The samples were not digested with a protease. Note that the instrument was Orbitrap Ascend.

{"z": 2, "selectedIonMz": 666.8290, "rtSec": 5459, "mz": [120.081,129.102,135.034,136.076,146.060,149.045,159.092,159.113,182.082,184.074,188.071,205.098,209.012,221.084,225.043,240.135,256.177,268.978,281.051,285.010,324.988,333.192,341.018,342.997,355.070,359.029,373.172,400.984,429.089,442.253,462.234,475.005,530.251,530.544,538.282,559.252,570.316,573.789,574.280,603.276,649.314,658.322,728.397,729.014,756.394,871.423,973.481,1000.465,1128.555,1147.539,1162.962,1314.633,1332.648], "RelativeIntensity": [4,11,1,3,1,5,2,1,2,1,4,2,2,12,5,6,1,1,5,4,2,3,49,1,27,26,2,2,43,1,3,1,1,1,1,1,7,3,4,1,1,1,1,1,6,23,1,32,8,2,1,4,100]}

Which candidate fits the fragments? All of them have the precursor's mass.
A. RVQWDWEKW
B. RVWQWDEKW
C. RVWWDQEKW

Select B (RVWQWDEKW). Matched b and y fragment ions: 8 for A, 10 for B and 8 for C.

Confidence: 99%
Ion assignments:
immonium W 159.09
y1 205.10
b2 256.18
y2 333.19
y5-H2O 2+ 373.17
b3 442.25
y3 462.23
y4-H2O 559.25
b4 570.32
p-NH3 2+ 658.32
a5 728.40
b5 756.39
b6 871.42
b7 1000.47
b8 1128.56
p 1332.65